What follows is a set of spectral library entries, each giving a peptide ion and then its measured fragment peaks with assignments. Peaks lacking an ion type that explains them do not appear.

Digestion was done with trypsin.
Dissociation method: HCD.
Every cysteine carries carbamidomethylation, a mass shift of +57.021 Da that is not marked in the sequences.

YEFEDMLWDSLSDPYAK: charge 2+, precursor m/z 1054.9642
m/z 147.112 intensiteit 5 <y1>
m/z 159.092 intensiteit 3 <immonium W>
m/z 200.139 intensiteit 2 <y2-H2O>
m/z 201.124 intensiteit 2 <y2-NH3>
m/z 217.138 intensiteit 2 <ML-CO internal>
m/z 218.150 intensiteit 11 <y2>
m/z 233.129 intensiteit 6 <PY-CO internal>
m/z 245.077 intensiteit 5 <ED internal>
m/z 245.132 intensiteit 2 <ML internal>
m/z 247.075 intensiteit 4 <DM internal>
m/z 249.125 intensiteit 4 <EF-CO internal>
m/z 261.124 intensiteit 9 <PY internal>
m/z 265.118 intensiteit 27 <a2>
m/z 277.119 intensiteit 10 <EF internal>
m/z 293.113 intensiteit 38 <b2>
m/z 332.162 intensiteit 10 <PYA internal>
m/z 358.106 intensiteit 2 <EDM-H2O internal>
m/z 360.159 intensiteit 4 <DML internal>
m/z 376.119 intensiteit 6 <EDM internal>
m/z 381.214 intensiteit 4 <y3>
m/z 392.146 intensiteit 26 <FED internal>
m/z 440.182 intensiteit 9 <b3>
m/z 447.189 intensiteit 4 <DPYA internal>
m/z 478.267 intensiteit 100 <y4>
m/z 489.200 intensiteit 3 <EDML internal>
m/z 521.187 intensiteit 4 <EFED internal>
m/z 523.188 intensiteit 4 <FEDM internal>
m/z 569.224 intensiteit 4 <b4>
m/z 593.293 intensiteit 10 <y5>
m/z 666.241 intensiteit 5 <b5-H2O>
m/z 680.328 intensiteit 13 <y6>
m/z 684.252 intensiteit 7 <b5>
m/z 793.412 intensiteit 8 <y7>
m/z 880.437 intensiteit 17 <y8>
m/z 928.388 intensiteit 6 <b7>
m/z 995.472 intensiteit 29 <y9>
m/z 1181.547 intensiteit 44 <y10>
m/z 1294.639 intensiteit 20 <y11>
m/z 1425.683 intensiteit 3 <y12>
m/z 1540.715 intensiteit 10 <y13>
m/z 1669.728 intensiteit 4 <y14>
m/z 1816.825 intensiteit 3 <y15>
Probability: 99%

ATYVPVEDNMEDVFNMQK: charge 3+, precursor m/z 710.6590
m/z 147.113 intensiteit 21 <y1>
m/z 155.082 intensiteit 9 <b2-H2O>
m/z 173.093 intensiteit 12 <b2>
m/z 257.161 intensiteit 10 <y2-H2O>
m/z 258.145 intensiteit 20 <y2-NH3>
m/z 275.171 intensiteit 13 <y2>
m/z 318.145 intensiteit 100 <b3-H2O>
m/z 326.172 intensiteit 16 <PVE internal>
m/z 336.155 intensiteit 34 <b3>
m/z 374.149 intensiteit 7 <NMQ internal>
m/z 406.212 intensiteit 23 <y3>
m/z 407.229 intensiteit 16 <a4>
m/z 435.223 intensiteit 10 <b4>
m/z 441.198 intensiteit 27 <PVED internal>
m/z 476.211 intensiteit 6 <DVFN internal>
m/z 490.158 intensiteit 5 <EDNM internal>
m/z 503.228 intensiteit 12 <y4-NH3>
m/z 520.257 intensiteit 29 <y4>
m/z 555.242 intensiteit 29 <PVEDN internal>
m/z 667.324 intensiteit 46 <y5>
m/z 686.279 intensiteit 8 <PVEDNM internal>
m/z 766.393 intensiteit 21 <y6>
m/z 839.867 intensiteit 5 <y14-NH3^2>
m/z 881.415 intensiteit 36 <y7>
m/z 1010.463 intensiteit 29 <y8>
m/z 1141.508 intensiteit 5 <y9>
m/z 1499.602 intensiteit 10 <y12>
Probability: 99%

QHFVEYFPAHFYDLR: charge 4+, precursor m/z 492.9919
m/z 136.076 intensiteit 55 <immonium Y>
m/z 141.102 intensiteit 6 <PA-CO internal>
m/z 158.093 intensiteit 3 <y1-NH3>
m/z 169.097 intensiteit 3 <PA internal>
m/z 175.119 intensiteit 13 <y1>
m/z 201.124 intensiteit 5 <VE-CO internal>
m/z 209.103 intensiteit 10 <AH internal>
m/z 217.134 intensiteit 17 <FP-CO internal>
m/z 229.118 intensiteit 2 <VE internal>
m/z 245.129 intensiteit 10 <FP internal>
m/z 248.115 intensiteit 13 <b2-H2O>
m/z 249.098 intensiteit 38 <b2-NH3>
m/z 257.140 intensiteit 8 <HF-CO internal>
m/z 265.119 intensiteit 3 <EY-CO internal>
m/z 266.125 intensiteit 17 <b2>
m/z 271.177 intensiteit 5 <y2-NH3>
m/z 283.145 intensiteit 10 <YF-CO internal>
m/z 285.135 intensiteit 12 <HF internal>
m/z 288.203 intensiteit 100 <y2>
m/z 293.113 intensiteit 2 <EY internal>
m/z 306.156 intensiteit 11 <PAH internal>
m/z 311.139 intensiteit 3 <YF internal>
m/z 340.175 intensiteit 2 <y8^3>
m/z 340.510 intensiteit 3 <y8^3 13C>
m/z 356.173 intensiteit 4 <AHF internal>
m/z 395.183 intensiteit 10 <b3-H2O>
m/z 396.167 intensiteit 24 <b3-NH3>
m/z 403.229 intensiteit 4 <y3>
m/z 413.194 intensiteit 27 <b3>
m/z 425.714 intensiteit 32 <y6^2>
m/z 453.225 intensiteit 6 <FPAH internal>
m/z 461.232 intensiteit 8 <y7^2>
m/z 495.237 intensiteit 11 <b4-NH3>
m/z 500.755 intensiteit 2 <y8-H2O^2>
m/z 509.760 intensiteit 37 <y8^2>
m/z 512.260 intensiteit 9 <b4>
m/z 563.226 intensiteit 14 <HFYD internal>
m/z 566.294 intensiteit 17 <y4>
m/z 583.294 intensiteit 7 <y9^2>
m/z 583.798 intensiteit 7 <y9^2 13C>
m/z 623.293 intensiteit 9 <b5-H2O>
m/z 624.282 intensiteit 17 <b5-NH3>
m/z 641.304 intensiteit 13 <b5>
m/z 713.363 intensiteit 39 <y5>
m/z 731.314 intensiteit 16 <PAHFYD internal>
m/z 776.377 intensiteit 2 <a6>
m/z 786.358 intensiteit 3 <b6-H2O>
m/z 804.368 intensiteit 11 <b6>
m/z 850.420 intensiteit 16 <y6>
m/z 921.458 intensiteit 11 <y7>
m/z 1018.511 intensiteit 13 <y8>
Probability: 99%

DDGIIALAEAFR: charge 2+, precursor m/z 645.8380
m/z 102.055 intensiteit 11 <immonium E>
m/z 112.088 intensiteit 3 <immonium R-NH3>
m/z 120.081 intensiteit 45 <immonium F>
m/z 143.118 intensiteit 24 <GI-CO internal>
m/z 157.133 intensiteit 9 <IA-CO internal>
m/z 158.093 intensiteit 7 <y1-NH3>
m/z 171.113 intensiteit 5 <GI internal>
m/z 175.119 intensiteit 27 <y1>
m/z 183.077 intensiteit 4 <AE-H2O internal>
m/z 185.128 intensiteit 13 <IA internal>
m/z 199.181 intensiteit 3 <II-CO internal>
m/z 201.088 intensiteit 5 <AE internal>
m/z 203.067 intensiteit 7 <a2>
m/z 227.176 intensiteit 4 <II internal>
m/z 231.062 intensiteit 47 <b2>
m/z 270.072 intensiteit 8 <b3-H2O>
m/z 286.141 intensiteit 8 <DGI internal>
m/z 288.083 intensiteit 100 <b3>
m/z 305.161 intensiteit 7 <y2-NH3>
m/z 322.187 intensiteit 6 <y2>
m/z 355.235 intensiteit 3 <GIIA internal>
m/z 373.173 intensiteit 29 <a4>
m/z 385.209 intensiteit 6 <ALAE internal>
m/z 393.225 intensiteit 10 <y3>
m/z 401.168 intensiteit 21 <b4>
m/z 522.269 intensiteit 8 <y4>
m/z 593.307 intensiteit 27 <y5>
m/z 706.389 intensiteit 34 <y6>
m/z 777.425 intensiteit 63 <y7>
m/z 890.510 intensiteit 81 <y8>
Probability: 99%

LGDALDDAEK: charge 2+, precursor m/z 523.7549
m/z 84.045 intensiteit 2 <immonium E-H2O>
m/z 84.082 intensiteit 3 <immonium K-NH3>
m/z 86.097 intensiteit 100 <immonium L/I>
m/z 129.102 intensiteit 4 <y1-H2O>
m/z 130.087 intensiteit 2 <y1-NH3>
m/z 143.118 intensiteit 5 <a2>
m/z 147.113 intensiteit 5 <y1>
m/z 157.134 intensiteit 5 <AL-CO internal>
m/z 159.077 intensiteit 2 <DA-CO internal>
m/z 171.113 intensiteit 7 <b2>
m/z 185.129 intensiteit 2 <AL internal>
m/z 187.071 intensiteit 2 <DA internal>
m/z 201.123 intensiteit 8 <LD-CO internal>
m/z 229.118 intensiteit 2 <LD internal>
m/z 244.093 intensiteit 2 <GDA internal>
m/z 258.146 intensiteit 2 <a3>
m/z 276.156 intensiteit 2 <y2>
m/z 286.140 intensiteit 6 <b3>
m/z 300.155 intensiteit 1 <DAL internal>
m/z 302.099 intensiteit 1 <DDA internal>
m/z 329.181 intensiteit 2 <y3-H2O>
m/z 347.192 intensiteit 4 <y3>
m/z 357.177 intensiteit 2 <b4>
m/z 462.221 intensiteit 4 <y4>
m/z 577.246 intensiteit 5 <y5>
m/z 690.332 intensiteit 5 <y6>
m/z 761.367 intensiteit 5 <y7>
m/z 876.395 intensiteit 5 <y8>
m/z 933.414 intensiteit 12 <y9>
Probability: 99%